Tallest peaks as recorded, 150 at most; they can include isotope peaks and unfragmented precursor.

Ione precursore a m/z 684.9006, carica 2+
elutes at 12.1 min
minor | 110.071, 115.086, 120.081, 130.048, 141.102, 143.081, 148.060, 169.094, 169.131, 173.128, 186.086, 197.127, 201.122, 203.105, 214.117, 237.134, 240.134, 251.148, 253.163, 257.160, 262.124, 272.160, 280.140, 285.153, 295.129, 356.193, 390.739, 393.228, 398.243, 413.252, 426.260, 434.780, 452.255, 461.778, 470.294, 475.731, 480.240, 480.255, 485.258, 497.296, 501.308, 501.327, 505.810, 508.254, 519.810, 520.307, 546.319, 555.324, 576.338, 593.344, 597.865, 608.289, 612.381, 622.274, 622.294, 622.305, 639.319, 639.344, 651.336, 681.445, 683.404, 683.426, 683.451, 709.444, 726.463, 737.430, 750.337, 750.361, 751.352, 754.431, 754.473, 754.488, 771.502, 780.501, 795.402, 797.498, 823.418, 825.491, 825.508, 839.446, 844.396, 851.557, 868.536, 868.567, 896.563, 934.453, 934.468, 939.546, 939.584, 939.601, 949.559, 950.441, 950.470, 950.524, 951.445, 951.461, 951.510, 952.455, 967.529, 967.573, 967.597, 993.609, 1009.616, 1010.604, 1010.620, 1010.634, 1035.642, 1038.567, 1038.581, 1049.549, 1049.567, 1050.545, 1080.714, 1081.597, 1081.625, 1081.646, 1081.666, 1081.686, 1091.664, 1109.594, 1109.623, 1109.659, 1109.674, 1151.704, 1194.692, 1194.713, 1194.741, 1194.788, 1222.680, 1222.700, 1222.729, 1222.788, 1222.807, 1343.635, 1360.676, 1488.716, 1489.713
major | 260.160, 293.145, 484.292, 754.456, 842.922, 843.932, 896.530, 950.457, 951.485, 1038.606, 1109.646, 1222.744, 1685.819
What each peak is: b4 (484.292) | b11 (1038.606) | b12 (1109.646) | b9 (896.530) | y2 (260.160) | b7 (754.456) | b11++ (519.810) | b10 (967.573) | b12++ (555.324) | a8 (797.498) | internal AAA (214.117) | b8 (825.491) | b13 (1222.729) | a12 (1081.646) | a9 (868.536) | a11 (1010.604) | y1-NH3 (130.048) | b2-NH3 (253.163) | b8++ (413.252) | b5 (612.381) | y12-H2O (1081.597) | b10-H2O (949.559) | b7-NH3 (737.430) | a7 (726.463) | b12-H2O++ (546.319) | b11++ iso1 (520.307)
Proposed peptide: LRVDKAAAAAAALQ
How sure: firm
Molecular formula: C59H105N19O18
Precursor mass error: -1.4 ppm
Backbone bonds with an ion: 9 of 13
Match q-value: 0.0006
Source protein: Large ribosomal subunit protein uL4 (RPL4, P36578)
Location: 349-362
Measured neutral mass: 1367.787 Da
Residues the ladder does not order: L1-D4

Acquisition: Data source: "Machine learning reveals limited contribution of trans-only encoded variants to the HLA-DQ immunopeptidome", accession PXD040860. The sample derives from Homo sapiens. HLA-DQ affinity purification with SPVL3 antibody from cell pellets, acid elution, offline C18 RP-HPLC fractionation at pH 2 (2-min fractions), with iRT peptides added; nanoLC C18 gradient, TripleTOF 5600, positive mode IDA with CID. Digestion enzyme: none used. Instrument of acquisition: TripleTOF 5600.